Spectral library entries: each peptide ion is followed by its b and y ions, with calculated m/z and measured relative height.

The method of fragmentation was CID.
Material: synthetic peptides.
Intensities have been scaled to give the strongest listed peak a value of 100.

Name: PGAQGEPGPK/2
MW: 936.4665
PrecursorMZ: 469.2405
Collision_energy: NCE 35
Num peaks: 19
147.113 2 y1
155.081 12 b2
226.119 18 b3
244.166 4 y2
301.187 4 y3
354.177 24 b4
356.685 4 y7++
392.203 10 y8++
398.240 100 y4
411.199 4 b5
420.714 8 y9++
527.282 6 y5
540.241 47 b6
584.304 45 y6
637.294 2 b7
694.315 8 b8
712.362 20 y7
783.400 22 y8
840.421 29 y9

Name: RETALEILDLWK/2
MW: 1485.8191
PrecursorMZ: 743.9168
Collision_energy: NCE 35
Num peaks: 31
286.151 3 b2
333.192 19 y2
350.685 2 b6++
387.199 5 b3
394.239 2 y6++
407.227 3 b7++
446.276 30 y3
458.236 3 b4
463.769 4 b8++
515.303 8 y8++
521.282 3 b9++
550.821 3 y9++
561.303 14 y4
571.320 12 b5
577.824 3 b10++
601.345 4 y10++
665.866 6 y11++
670.864 13 b11++
674.387 15 y5
700.362 59 b6
787.471 11 y6
813.446 23 b7
916.514 5 y7
926.531 19 b8
1029.598 2 y8
1041.557 100 b9
1100.635 2 y9
1154.642 68 b10
1201.683 5 y10
1330.725 4 y11
1340.721 27 b11

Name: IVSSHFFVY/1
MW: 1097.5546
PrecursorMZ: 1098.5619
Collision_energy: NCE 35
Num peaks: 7
524.283 5 b5
671.351 20 b6
712.345 3 y5
799.377 3 y6
818.420 37 b7
886.409 6 y7
917.488 100 b8

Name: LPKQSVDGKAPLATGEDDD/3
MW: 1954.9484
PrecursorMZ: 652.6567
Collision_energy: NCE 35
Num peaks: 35
211.144 2 b2
249.072 6 y2
327.203 2 b6++
339.239 2 b3
364.099 8 y3
384.716 10 b7++
467.298 3 b4
477.274 22 b9++
493.141 6 y4
512.793 42 b10++
550.163 21 y5
554.330 4 b5
561.319 10 b11++
566.262 4 y11++
594.773 8 y12++
617.861 55 b12++
701.820 2 y14++
703.904 100 b14++
722.247 27 y7
732.414 20 b15++
768.425 13 b7
796.936 84 b16++
809.366 4 y16++
825.446 6 b8
835.332 3 y8
854.449 69 b17++
873.413 10 y17++
911.963 71 b18++
921.939 13 y18++
932.384 15 y9
953.541 2 b9
1003.421 9 y10
1024.579 3 b10
1188.538 3 y12
1303.565 2 y13

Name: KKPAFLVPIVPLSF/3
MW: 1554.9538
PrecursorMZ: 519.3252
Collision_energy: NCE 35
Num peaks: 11
166.086 8 y1
253.118 7 y2
354.250 1 b3
392.758 11 b7++
463.255 14 y4
497.826 1 b9++
547.360 20 b10++
652.429 39 b12++
695.945 100 b13++
772.460 3 y7
784.508 3 b7

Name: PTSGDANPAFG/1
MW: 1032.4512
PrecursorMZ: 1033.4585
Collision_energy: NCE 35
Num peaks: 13
343.161 1 b4
391.198 8 y4
458.188 10 b5
505.241 3 y5
529.225 6 b6
576.278 1 y6
643.268 46 b7
740.321 4 b8
748.326 4 y8
811.358 22 b9
835.358 9 y9
936.406 3 y10
958.427 100 b10

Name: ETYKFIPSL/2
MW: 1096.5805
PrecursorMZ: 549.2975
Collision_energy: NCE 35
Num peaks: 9
219.134 4 y2
316.187 100 y3
429.271 4 y4
483.750 4 b8++
484.776 3 y8++
522.256 6 b4
782.408 40 b6
867.497 3 y7
966.493 1 b8

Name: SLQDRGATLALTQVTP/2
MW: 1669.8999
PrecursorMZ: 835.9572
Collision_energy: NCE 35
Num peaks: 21
329.182 2 b3
444.209 2 b4
545.293 2 y5
563.814 2 b11++
600.310 2 b5
614.356 7 y12++
657.331 1 b6
658.377 2 y6
671.870 2 y13++
678.367 7 b13++
728.369 44 b7
729.414 7 y7
778.426 100 b15++
942.500 16 b9
943.546 6 y9
1013.537 14 b10
1014.583 5 y10
1126.621 14 b11
1227.669 8 b12
1355.728 4 b13
1454.796 11 b14

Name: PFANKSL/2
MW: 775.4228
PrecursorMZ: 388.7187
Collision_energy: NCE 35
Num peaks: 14
132.102 5 y1
219.134 20 y2
245.128 36 b2
279.655 2 b5++
316.166 8 b3
323.171 22 b6++
340.192 2 y6++
347.229 4 y3
430.208 7 b4
461.272 11 y4
532.309 100 y5
558.303 35 b5
645.336 6 b6
679.377 38 y6